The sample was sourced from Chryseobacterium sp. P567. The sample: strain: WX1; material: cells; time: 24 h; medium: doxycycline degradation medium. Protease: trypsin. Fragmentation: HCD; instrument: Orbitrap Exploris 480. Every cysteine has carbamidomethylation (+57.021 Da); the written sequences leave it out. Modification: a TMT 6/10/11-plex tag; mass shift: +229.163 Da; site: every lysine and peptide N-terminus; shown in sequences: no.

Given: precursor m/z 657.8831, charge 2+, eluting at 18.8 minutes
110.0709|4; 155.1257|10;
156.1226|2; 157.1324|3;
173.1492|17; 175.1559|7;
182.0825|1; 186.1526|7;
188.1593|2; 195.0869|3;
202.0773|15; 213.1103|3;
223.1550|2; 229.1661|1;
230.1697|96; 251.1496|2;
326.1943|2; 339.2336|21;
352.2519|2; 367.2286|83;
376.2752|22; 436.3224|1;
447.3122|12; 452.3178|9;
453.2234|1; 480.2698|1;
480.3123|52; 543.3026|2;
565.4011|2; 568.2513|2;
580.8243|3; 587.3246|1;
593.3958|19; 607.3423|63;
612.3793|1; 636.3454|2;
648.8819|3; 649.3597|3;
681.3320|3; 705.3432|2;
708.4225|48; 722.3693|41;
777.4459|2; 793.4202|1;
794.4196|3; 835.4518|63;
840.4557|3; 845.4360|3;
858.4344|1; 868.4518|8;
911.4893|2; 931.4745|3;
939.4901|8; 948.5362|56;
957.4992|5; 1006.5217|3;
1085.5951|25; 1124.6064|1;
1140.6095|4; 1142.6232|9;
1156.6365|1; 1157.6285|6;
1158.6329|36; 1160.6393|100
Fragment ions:
- y1+ +K, 376.2752
- y2+ +A, 447.3122
- y3+ +C, 607.3423
- y4+ +D, 722.3693
- y5+ +I, 835.4518
- y6+ +I, 948.5362
- b1+ +H, 367.2286
- b2+ +I, 480.3123
- b3+ +I, 593.3958
- b4+ +D, 708.4225
- b5+ +C, 868.4518
- b6+ +A, 939.4901
- y4-NH3+, 705.3432
- a1+, 339.2336
- a2+, 452.3178
- a3+, 565.4011
- a5+, 840.4557
- a6+, 911.4893
- precursor-H2O++, 648.8819
- Imm-H, 110.0709
- whole tag, 230.1697
Peptide call: HIIDCAK
Posterior probability: 99%
Next best: none close
Modified residues: only the fixed ones
Calculated mass: 1313.7531 Da
Intensity explained: 67%
Cleavages seen: 6 of 6
Observed mass: 1313.752 Da
Termini: one end was not made by the enzyme
Order not shown by the fragments: none